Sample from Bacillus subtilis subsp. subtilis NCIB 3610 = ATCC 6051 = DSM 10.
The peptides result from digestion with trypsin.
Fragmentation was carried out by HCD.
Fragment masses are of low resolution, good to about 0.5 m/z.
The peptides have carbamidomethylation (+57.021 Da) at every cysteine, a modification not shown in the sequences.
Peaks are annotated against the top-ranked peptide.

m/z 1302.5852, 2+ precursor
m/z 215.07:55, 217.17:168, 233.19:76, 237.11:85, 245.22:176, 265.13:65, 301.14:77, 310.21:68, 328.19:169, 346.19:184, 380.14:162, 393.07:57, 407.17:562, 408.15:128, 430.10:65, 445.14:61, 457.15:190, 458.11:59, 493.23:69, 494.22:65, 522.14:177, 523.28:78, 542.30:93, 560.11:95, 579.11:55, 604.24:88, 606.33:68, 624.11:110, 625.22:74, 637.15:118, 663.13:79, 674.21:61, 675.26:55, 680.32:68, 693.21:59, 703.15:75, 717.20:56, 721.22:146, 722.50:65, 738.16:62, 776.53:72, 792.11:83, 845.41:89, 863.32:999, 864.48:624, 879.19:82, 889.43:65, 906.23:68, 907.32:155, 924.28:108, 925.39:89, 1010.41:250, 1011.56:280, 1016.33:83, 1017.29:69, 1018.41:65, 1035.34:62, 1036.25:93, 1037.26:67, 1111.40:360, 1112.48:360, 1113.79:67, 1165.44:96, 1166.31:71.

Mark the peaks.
[(310.21, "y2 +YK"), (407.17, "y3 +P"), (522.14, "y4 +D"), (637.15, "y5 +D"), (863.32, "y7 +PE"), (1010.41, "y8 +F"), (1111.40, "y9 +T"), (776.53, "y13++"), (245.22, "b2 +ML"), (346.19, "b3 +T"), (624.11, "b5 +YD"), (738.16, "b6 +N"), (924.28, "b7 +W"), (328.19, "b3-H2O"), (606.33, "b5-H2O"), (721.22, "b6-NH3"), (906.23, "b7-H2O"), (907.32, "b7-NH3"), (1035.34, "b8-H2O"), (1036.25, "b8-NH3"), (1165.44, "b9-NH3"), (217.17, "a2"), (408.15, "y3 iso1"), (523.28, "y4 iso1"), (864.48, "y7 iso1"), (1037.26, "b8-NH3 iso1"), (1166.31, "b9-NH3 iso1")]

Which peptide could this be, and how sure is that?
MLTYDNWEEPTITFPEDDPYK
Confidence: very strong

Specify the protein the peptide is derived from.
Adenosine 5'-phosphosulfate reductase 1 (cysH, P94498), residues 1 to 21.